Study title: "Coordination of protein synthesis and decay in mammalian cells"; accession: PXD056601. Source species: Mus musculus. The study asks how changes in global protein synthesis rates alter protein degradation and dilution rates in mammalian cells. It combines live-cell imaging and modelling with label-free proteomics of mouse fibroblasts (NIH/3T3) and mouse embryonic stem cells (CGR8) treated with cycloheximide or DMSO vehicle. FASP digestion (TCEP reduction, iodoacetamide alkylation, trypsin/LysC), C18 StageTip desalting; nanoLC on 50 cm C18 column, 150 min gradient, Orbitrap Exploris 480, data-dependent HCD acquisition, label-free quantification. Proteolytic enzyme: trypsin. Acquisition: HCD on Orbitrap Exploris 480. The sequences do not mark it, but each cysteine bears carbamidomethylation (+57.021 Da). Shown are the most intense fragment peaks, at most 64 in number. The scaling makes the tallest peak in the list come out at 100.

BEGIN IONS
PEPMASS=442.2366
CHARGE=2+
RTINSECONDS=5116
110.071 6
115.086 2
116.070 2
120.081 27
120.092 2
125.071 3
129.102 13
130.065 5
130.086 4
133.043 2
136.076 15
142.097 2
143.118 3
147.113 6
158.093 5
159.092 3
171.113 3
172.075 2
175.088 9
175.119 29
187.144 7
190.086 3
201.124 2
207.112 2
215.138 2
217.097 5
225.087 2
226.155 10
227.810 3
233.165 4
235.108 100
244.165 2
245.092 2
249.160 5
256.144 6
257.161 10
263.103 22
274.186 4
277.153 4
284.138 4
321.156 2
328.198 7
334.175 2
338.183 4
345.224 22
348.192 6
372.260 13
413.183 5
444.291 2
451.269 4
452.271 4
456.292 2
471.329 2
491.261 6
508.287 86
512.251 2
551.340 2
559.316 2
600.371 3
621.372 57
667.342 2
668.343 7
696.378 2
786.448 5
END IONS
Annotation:
y1 175.119
y2 274.186
y3 345.224
y4 508.287
y5 621.372
b2 263.103
y1-NH3 158.093
y2-NH3 257.161
y3-NH3 328.198
y4-NH3 491.261
b2-H2O 245.092
a2 235.108
a3 348.192
int(AV-CO) 143.118
int(AV) 171.113
int(IY-CO) 249.160
int(IY) 277.153
int(YAV) 334.175
imm. F 120.081
imm. Y 136.076
Peptide call: DFIYAVR, probability 99%
Theoretical neutral mass: 882.4600 Da; Source protein: Amidophosphoribosyltransferase (Ppat, Q8CIH9); Precursor neutral mass: 882.459 Da; Order taken from the database: D1-F2